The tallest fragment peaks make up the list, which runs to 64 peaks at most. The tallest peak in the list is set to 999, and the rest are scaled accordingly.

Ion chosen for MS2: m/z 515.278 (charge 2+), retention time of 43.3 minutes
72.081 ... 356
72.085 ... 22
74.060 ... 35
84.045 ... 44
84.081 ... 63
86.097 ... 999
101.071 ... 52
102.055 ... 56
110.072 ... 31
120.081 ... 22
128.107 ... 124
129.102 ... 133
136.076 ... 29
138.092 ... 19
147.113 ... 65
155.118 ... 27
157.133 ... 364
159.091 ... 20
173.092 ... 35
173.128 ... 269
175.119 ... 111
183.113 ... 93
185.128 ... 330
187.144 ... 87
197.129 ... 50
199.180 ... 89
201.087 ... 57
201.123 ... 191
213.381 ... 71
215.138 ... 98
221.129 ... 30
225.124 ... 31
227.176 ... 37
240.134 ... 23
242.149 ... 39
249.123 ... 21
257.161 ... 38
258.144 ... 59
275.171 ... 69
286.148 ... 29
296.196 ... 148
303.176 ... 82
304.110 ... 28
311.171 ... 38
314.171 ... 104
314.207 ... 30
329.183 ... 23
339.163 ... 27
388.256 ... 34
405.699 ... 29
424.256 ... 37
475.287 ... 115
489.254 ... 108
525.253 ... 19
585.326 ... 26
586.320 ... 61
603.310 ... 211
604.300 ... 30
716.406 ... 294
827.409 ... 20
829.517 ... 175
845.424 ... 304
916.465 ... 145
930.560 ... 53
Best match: LAELNWQR
ID confidence: very high, 99%
Mods: none | Backbone bonds with an ion: 7 of 7 | Measured neutral mass: 1028.541 Da | Order not fixed by the main ion series: none
Ion assignments:
72.081 ... 356 unassigned
72.085 ... 22 unassigned
74.060 ... 35 unassigned
84.045 ... 44 imm E-H2O
84.081 ... 63 unassigned
86.097 ... 999 imm L/I
101.071 ... 52 imm Q
102.055 ... 56 imm E
110.072 ... 31 unassigned
120.081 ... 22 unassigned
128.107 ... 124 unassigned
129.102 ... 133 unassigned
136.076 ... 29 unassigned
138.092 ... 19 unassigned
147.113 ... 65 unassigned
155.118 ... 27 unassigned
157.133 ... 364 a2+
159.091 ... 20 imm W
173.092 ... 35 int(AE-CO)
173.128 ... 269 unassigned
175.119 ... 111 y1+
183.113 ... 93 unassigned
185.128 ... 330 b2+
187.144 ... 87 unassigned
197.129 ... 50 unassigned
199.180 ... 89 unassigned
201.087 ... 57 int(AE)
201.123 ... 191 unassigned
213.381 ... 71 unassigned
215.138 ... 98 unassigned
221.129 ... 30 unassigned
225.124 ... 31 unassigned
227.176 ... 37 unassigned
240.134 ... 23 unassigned
242.149 ... 39 unassigned
249.123 ... 21 unassigned
257.161 ... 38 unassigned
258.144 ... 59 unassigned
275.171 ... 69 unassigned
286.148 ... 29 y2-NH3+
296.196 ... 148 unassigned
303.176 ... 82 y2+
304.110 ... 28 unassigned
311.171 ... 38 unassigned
314.171 ... 104 b3+
314.207 ... 30 unassigned
329.183 ... 23 unassigned
339.163 ... 27 unassigned
388.256 ... 34 unassigned
405.699 ... 29 unassigned
424.256 ... 37 unassigned
475.287 ... 115 unassigned
489.254 ... 108 y3+
525.253 ... 19 unassigned
585.326 ... 26 unassigned
586.320 ... 61 unassigned
603.310 ... 211 y4+
604.300 ... 30 unassigned
716.406 ... 294 unassigned
827.409 ... 20 y6-H2O+
829.517 ... 175 unassigned
845.424 ... 304 y6+
916.465 ... 145 y7+
930.560 ... 53 unassigned
Likely co-fragmented peptide: VTLLQSIQK, 2+, precursor 515.32. Ions: y1+ (147.113), b2+ (201.123), y2+ (275.171), b3+ (314.207), y3+ (388.256), y4+ (475.287), y7+ (829.517), y8+ (930.560)

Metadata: Organism(s): Maribacter sp. MAR_2009_72. Experimental condition: strain: MAR_2009_72 (DSM 29384); material: cells; medium: HaHa_100V with 0.3 g/L casamino acids; treatment: galactose; dose: 2 g/L; time: harvest at OD600 0.25. The enzyme used for digestion was trypsin. Acquisition: HCD on Q Exactive HF.